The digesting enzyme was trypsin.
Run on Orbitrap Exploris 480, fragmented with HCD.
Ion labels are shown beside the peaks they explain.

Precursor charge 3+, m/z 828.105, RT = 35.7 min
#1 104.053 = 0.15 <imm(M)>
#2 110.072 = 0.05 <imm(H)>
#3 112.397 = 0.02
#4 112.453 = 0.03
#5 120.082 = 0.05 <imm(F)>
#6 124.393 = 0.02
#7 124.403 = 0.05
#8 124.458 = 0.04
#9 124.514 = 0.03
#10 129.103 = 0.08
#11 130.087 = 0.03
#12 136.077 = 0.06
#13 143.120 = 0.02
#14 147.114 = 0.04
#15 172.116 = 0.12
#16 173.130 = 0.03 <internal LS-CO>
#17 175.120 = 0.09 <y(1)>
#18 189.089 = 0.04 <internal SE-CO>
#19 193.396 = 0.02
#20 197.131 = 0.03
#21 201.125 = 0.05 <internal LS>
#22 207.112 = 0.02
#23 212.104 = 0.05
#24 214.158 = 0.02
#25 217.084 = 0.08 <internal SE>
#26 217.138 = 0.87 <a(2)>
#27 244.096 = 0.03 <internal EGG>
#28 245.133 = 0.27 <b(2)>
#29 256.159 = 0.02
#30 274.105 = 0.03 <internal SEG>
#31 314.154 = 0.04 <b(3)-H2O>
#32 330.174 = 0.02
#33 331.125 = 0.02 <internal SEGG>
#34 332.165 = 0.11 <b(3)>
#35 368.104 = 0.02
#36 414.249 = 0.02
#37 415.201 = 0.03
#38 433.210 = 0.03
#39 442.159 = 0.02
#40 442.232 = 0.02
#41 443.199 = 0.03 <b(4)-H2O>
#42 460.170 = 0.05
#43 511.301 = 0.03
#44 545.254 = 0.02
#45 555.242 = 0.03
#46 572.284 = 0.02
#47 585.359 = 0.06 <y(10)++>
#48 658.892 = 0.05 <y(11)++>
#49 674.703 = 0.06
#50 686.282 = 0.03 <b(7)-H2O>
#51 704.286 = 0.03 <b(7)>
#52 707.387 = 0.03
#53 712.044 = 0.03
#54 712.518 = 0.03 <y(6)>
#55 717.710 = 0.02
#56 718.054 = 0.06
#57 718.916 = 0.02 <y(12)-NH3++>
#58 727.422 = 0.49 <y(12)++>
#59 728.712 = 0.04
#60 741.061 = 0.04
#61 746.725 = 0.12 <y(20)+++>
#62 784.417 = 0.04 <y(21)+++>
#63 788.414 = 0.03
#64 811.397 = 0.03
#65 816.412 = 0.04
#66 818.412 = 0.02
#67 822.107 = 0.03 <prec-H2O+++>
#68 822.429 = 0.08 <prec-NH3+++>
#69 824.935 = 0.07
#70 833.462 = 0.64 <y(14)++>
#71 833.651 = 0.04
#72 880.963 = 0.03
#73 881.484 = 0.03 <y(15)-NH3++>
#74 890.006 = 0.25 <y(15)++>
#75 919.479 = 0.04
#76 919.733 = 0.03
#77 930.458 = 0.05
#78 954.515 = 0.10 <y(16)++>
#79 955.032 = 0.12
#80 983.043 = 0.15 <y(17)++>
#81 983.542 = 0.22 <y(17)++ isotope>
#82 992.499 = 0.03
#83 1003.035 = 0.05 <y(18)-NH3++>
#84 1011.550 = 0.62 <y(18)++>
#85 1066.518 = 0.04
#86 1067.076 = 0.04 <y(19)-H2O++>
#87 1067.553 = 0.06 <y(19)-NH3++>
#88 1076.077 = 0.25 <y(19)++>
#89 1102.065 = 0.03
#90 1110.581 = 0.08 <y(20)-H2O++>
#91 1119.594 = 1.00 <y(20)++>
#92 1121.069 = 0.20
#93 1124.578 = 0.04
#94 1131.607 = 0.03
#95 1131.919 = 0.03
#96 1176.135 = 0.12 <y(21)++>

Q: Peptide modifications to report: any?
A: No reportable modification.

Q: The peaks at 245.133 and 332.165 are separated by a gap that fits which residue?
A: The gap equals 87.032 and corresponds to serine (S), which has a residue mass of 87.032.

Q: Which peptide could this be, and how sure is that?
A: MLSEGGEIPDHFGRDEVLVILR (0.99)